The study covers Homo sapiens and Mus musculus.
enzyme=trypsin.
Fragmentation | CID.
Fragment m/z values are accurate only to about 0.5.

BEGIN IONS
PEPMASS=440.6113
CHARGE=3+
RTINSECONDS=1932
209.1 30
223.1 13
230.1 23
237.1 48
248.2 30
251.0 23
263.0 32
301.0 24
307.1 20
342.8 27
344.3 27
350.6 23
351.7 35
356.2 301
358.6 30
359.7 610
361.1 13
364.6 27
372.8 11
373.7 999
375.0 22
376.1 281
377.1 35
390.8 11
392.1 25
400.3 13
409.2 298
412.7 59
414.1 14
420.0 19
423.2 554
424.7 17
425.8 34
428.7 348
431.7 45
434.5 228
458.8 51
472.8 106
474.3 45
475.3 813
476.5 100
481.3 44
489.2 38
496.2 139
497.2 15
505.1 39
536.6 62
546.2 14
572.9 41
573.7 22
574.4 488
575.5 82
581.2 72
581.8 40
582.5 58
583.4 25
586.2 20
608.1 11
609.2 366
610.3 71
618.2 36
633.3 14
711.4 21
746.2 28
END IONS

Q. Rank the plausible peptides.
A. [TMT6plex]-EHLHVVK[TMT6plex] [0.99]

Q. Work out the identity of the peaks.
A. b4++ (373.7), y2 (475.3), b5++ (423.2), y3 (574.4), b3 (609.2), y4++ (356.2), y1 (376.1), parent-H2O+++ (434.5), b2 (496.2), b6++ (472.8), y2 isotope (476.5), y3 isotope (575.5), b3 isotope (610.3), y5++ (412.7), y6++ (481.3), y1 isotope (377.1), y4 (711.4), b2 isotope (497.2)

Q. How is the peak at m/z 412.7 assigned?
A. That's y5++ at m/z 412.7, in other words the last 5 residues (LHVVK), charge 2+.

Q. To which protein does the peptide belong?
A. Protein ERGIC-53 (Lman1, Q9D0F3, Mus musculus), residues 448 to 454.

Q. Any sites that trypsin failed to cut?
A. No missed sites.